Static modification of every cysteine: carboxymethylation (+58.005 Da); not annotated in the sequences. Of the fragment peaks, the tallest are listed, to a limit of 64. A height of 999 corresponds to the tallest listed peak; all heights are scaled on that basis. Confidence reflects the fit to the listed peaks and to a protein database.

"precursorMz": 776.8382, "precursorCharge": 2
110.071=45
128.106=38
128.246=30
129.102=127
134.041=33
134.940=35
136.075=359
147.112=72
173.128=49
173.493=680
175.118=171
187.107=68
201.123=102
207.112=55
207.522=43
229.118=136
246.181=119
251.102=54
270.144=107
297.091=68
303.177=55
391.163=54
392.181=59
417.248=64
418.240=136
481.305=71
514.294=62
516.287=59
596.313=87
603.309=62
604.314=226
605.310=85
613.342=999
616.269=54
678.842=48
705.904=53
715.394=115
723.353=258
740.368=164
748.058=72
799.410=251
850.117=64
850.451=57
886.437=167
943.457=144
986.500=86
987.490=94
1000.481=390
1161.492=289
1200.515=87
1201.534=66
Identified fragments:
y1: 175.118
y2: 303.177
y5: 516.287
y6: 613.342
y8: 799.410
y9: 886.437
y10: 943.457
y11: 1000.481
y12: 1161.492
b2: 229.118
b3: 392.181
y6-NH3: 596.313
a2: 201.123
imm(Y): 136.075
Possible sequences:
- LDYCGGSGEPGGVQR (0.99)
Modifications: only the fixed ones | Formula: C63H97N19O25S | Theoretical neutral mass: 1551.6624 Da | Mass error: -0.3 ppm | Explained intensity: 48% | Cleavages seen: 10 of 14 | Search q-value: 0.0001 | Protein: SH2 domain-containing adapter protein B (SHB, Q15464) | Protein's organism: Homo sapiens | Order taken from the database: L1-D2, G8-E9, G11-V13

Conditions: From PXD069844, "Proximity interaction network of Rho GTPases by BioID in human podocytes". Sample source (organism): Homo sapiens. Recorded for this sample: material: immortalized podocytes, streptavidin pulldown; treatment: BioID bait Rac1; genotype: nucleotide-free mutant. Digestion: trypsin. The data come from Orbitrap Fusion.